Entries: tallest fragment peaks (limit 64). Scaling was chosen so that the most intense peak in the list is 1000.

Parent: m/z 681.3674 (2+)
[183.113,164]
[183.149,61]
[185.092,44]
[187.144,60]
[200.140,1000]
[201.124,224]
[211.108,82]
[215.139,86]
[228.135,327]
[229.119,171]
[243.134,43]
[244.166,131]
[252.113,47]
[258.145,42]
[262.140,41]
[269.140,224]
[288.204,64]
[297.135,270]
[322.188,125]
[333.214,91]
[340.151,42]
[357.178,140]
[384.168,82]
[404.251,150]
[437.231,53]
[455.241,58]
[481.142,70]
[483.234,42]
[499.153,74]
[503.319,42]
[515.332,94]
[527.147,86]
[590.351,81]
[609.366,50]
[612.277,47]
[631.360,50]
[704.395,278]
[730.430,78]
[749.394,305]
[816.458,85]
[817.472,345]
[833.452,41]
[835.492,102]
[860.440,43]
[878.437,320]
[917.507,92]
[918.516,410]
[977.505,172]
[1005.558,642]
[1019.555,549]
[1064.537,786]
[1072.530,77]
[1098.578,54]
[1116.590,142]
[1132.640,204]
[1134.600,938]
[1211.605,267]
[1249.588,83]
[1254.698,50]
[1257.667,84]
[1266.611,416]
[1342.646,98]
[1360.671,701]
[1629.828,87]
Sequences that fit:
- NIESTLNSVASVK (99%)
Elemental formula: C57H100N16O22
Theoretical neutral mass: 1360.7198 Da
Share of listed intensity explained: 36%
Cleavages seen: 8 of 12
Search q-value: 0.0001
Observed mass: 1360.720 Da
Residues the ladder does not order: N1-I2, S4-T5, S11-K13
Ion assignments:
  200.14 a2
  211.11 b2-NH3
  228.14 b2
  258.15 internal-SVA
  333.21 y3
  340.15 b3-NH3
  357.18 b3
  404.25 y4
  503.32 y5
  590.35 y6
  704.40 y7
  817.47 y8
  1005.56 y10
  1116.59 y11-H2O
  1134.60 y11

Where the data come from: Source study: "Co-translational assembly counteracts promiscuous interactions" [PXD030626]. The sample comes from Saccharomyces cerevisiae. Experimental condition: material: affinity pull-down eluate. Cleavage enzyme: trypsin. For these measurements the instrument was Orbitrap Fusion Lumos. Note that fragments of known charge are reported as if singly charged.